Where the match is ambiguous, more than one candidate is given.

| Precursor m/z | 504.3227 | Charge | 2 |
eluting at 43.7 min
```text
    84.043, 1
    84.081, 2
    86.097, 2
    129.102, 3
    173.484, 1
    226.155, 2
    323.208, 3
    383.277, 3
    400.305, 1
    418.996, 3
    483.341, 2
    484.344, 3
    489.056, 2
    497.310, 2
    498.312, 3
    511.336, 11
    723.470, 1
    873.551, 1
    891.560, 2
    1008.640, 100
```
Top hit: RLLQPPKGV
Reliability: high
Formula: C46H82N14O11
Explained intensity: 15%
Cleavages seen: 2 of 8
Ions assigned:
511.336  b4
383.277  b3
86.097  imm. L/I
497.310  y5
483.341  a4
84.081  imm. K-NH3
84.043  imm. Q-NH3

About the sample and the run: The specimen is from Homo sapiens. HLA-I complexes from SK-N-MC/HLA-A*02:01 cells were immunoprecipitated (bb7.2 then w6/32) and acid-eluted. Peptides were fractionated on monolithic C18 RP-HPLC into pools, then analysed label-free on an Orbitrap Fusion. Conditions of this sample: run type: fraction series; strain: SK-N-MC expressing HLA-A*02:01; material: cells; health: Ewing sarcoma; treatment: untreated; extract: HLA class I peptides (bb7.2 immunoprecipitation); fraction: 7. These are peptides measured without any protease digest. Spectrometer: Orbitrap Fusion.